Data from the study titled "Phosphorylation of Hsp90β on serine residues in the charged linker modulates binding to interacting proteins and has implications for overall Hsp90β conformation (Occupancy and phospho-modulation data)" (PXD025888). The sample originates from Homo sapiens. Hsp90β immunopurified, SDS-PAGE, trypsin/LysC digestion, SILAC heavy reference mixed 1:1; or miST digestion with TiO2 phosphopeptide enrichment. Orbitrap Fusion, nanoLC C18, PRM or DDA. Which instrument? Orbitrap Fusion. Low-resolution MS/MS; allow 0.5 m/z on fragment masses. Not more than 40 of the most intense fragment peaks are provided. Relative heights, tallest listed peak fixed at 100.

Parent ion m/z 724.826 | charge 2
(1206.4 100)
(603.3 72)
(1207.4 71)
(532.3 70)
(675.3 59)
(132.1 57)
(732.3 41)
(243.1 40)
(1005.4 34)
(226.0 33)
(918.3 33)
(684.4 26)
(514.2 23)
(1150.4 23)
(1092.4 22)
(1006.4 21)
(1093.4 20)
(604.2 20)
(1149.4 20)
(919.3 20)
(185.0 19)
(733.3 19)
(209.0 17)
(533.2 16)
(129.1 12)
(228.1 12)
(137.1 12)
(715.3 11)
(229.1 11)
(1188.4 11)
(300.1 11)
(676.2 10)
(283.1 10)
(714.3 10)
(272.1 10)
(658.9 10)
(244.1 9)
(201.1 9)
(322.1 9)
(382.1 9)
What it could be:
1. NQGGSSWEAPYSR(+10) (99%)
Calculated monoisotopic mass: 1447.6356 Da; Backbone bonds with an ion: 10 of 12; Protein match: DBIRD complex subunit ZNF326 (ZNF326, Q5BKZ1); Residues: 126-138; Organism: Homo sapiens; Measured neutral mass: 1447.637 Da; Residues whose order the peaks leave open: N1-Q2, P10-Y11
Labelled peaks: 185.0 -> y1, 272.1 -> y2, 532.3 -> y4, 603.3 -> y5, 732.3 -> y6, 918.3 -> y7, 1005.4 -> y8, 1092.4 -> y9, 1149.4 -> y10, 1206.4 -> y11, 243.1 -> b2, 300.1 -> b3, 514.2 -> y4-18, 714.3 -> y6-18, 715.3 -> y6-17, 1188.4 -> y11-18, 658.9 -> y12-18(2+), 226.0 -> b2-17, 283.1 -> b3-17, 533.2 -> y4 isotope, 604.2 -> y5 isotope, 733.3 -> y6 isotope, 919.3 -> y7 isotope, 1006.4 -> y8 isotope, 1207.4 -> y11 isotope